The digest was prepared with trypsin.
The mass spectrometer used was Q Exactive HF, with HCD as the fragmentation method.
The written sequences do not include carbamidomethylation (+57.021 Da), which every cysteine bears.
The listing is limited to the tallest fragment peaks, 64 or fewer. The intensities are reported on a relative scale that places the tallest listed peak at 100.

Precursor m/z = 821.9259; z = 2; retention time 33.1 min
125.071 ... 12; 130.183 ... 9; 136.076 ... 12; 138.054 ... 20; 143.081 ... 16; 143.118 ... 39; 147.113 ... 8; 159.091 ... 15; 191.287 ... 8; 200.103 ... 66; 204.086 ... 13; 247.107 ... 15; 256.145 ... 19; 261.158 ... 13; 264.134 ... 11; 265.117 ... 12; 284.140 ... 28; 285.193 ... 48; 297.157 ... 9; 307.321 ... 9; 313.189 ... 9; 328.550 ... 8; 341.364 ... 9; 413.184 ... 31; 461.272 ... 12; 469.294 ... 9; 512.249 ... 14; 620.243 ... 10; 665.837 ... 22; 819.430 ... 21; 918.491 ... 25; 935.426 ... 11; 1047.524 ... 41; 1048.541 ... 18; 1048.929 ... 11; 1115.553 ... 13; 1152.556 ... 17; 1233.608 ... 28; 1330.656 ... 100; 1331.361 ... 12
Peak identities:
* 147.113 = y1
* 261.158 = y2
* 461.272 = y4
* 819.430 = y7
* 918.491 = y8
* 1047.524 = y9
* 1233.608 = y10
* 1330.656 = y11
* 665.837 = y11^2
* 143.081 = b2
* 200.103 = b3
* 313.189 = b4
* 125.071 = b2-H2O
* 285.193 = a4
* 256.145 = internal PW-CO
* 284.140 = internal PW
* 413.184 = internal PWE
* 512.249 = internal PWEV
* 159.091 = W immonium
Rank 1: AAGIPWEVQTETVNK 0.99
Modified residues: none
Elemental formula: C73H115N19O24
Calculated monoisotopic mass: 1641.8362 Da
Precursor error: +0.6 ppm
Matched intensity: 66%
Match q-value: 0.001
Neutral mass: 1641.837 Da
Residues whose order the peaks leave open: Q9-E11, T12-V13